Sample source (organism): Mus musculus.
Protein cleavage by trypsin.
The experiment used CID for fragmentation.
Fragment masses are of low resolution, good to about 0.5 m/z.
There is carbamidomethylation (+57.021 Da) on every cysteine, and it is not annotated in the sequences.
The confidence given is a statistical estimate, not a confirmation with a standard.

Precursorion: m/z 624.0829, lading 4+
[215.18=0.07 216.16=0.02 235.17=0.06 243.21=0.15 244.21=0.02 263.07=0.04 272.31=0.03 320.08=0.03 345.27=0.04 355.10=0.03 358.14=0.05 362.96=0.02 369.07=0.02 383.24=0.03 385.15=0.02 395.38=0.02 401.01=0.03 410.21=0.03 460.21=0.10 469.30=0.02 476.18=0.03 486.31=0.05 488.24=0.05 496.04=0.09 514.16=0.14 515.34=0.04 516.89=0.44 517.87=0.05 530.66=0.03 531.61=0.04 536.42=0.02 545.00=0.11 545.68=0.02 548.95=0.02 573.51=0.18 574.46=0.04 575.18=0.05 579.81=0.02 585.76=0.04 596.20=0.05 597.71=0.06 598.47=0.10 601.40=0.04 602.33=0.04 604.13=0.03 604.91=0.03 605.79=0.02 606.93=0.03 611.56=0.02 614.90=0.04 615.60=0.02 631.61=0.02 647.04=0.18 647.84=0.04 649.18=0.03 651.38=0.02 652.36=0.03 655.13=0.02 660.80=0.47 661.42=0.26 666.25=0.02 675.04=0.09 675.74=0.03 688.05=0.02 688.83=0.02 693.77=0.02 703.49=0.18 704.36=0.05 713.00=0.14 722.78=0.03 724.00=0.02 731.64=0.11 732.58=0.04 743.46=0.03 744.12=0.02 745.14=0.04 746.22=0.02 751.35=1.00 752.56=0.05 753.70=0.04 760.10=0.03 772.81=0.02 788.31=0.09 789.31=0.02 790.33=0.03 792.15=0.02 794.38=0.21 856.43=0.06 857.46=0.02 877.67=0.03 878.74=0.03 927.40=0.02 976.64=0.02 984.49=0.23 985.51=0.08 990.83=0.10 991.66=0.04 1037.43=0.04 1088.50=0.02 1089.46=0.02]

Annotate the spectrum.
345.27 = y3 +VAR, 460.21 = y4 +D, 575.18 = y5 +D, 790.33 = y7 +SQ, 516.89 = y10 2+ +GGK, 573.51 = y11 2+ +L, 647.04 = y12 2+ +F, 990.83 = y18 2+, 660.80 = y18 3+, 713.00 = y20 3+ +GV, 751.35 = y21 3+ +D, 794.38 = y22 3+ +E, 243.21 = b2 +IE, 358.14 = b3 +D, 514.16 = b5 +GV, 1088.50 = b10, 545.00 = b10 2+, 675.04 = b12 2+ +LF, 731.64 = b13 2+ +L, 215.18 = a2, 703.49 = y6 or y13 2+, 788.31 = b15 2+ or y22-H2O 3+, 515.34 = b5 iso1

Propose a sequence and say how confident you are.
IEDGVPQHLVLFLGGKSQDDVAR
Confidence in the match: 0.99
Lower-ranked matches: none close

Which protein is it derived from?
Collagen alpha-3(VI) chain (Col6a3, E9PWQ3), residues 1533 to 1555.